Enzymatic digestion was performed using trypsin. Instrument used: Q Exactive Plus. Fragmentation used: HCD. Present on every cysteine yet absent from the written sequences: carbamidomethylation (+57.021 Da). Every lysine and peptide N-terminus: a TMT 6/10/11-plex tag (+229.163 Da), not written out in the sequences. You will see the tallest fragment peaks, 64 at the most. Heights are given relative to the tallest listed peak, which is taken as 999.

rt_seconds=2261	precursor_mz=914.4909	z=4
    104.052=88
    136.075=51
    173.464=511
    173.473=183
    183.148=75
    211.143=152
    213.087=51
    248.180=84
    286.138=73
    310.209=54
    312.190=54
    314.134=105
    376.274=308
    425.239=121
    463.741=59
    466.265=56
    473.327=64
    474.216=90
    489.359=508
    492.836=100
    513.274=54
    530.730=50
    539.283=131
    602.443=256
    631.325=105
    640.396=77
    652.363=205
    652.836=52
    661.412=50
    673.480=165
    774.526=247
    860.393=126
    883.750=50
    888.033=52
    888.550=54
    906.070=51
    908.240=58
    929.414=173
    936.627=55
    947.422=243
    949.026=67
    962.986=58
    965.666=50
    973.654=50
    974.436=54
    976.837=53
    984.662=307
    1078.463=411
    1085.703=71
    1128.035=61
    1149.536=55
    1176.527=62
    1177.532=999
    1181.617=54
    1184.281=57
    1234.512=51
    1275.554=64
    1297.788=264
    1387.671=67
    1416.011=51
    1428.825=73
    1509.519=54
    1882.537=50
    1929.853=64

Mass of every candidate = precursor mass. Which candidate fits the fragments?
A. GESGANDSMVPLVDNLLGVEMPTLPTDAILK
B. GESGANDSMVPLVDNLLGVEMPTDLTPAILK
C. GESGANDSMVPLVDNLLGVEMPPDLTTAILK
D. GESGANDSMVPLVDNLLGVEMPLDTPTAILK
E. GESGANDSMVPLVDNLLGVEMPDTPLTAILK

Option E. The matched b and y ions number 12 for A, 14 for B, 13 for C, 13 for D and 16 for E.

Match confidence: 0.99
Fragment matches:
mz,ion
376.274,y1
489.359,y2
602.443,y3
673.480,y4
774.526,y5
984.662,y7
492.836,y7^2+
1085.703,y8
1297.788,y10
1428.825,y11
631.325,b5
860.393,b7
947.422,b8
1078.463,b9
1177.532,b10
1387.671,b12
640.396,y10-18^2+
929.414,b8-18
1149.536,a10
183.148,internal PL-28
211.143,internal PL
213.087,internal PD
286.138,internal GVE
310.209,internal VPL
312.190,internal TPL
314.134,internal PDT
425.239,internal PLVD
539.283,internal PLVDN
652.363,internal PLVDNL
104.052,immonium M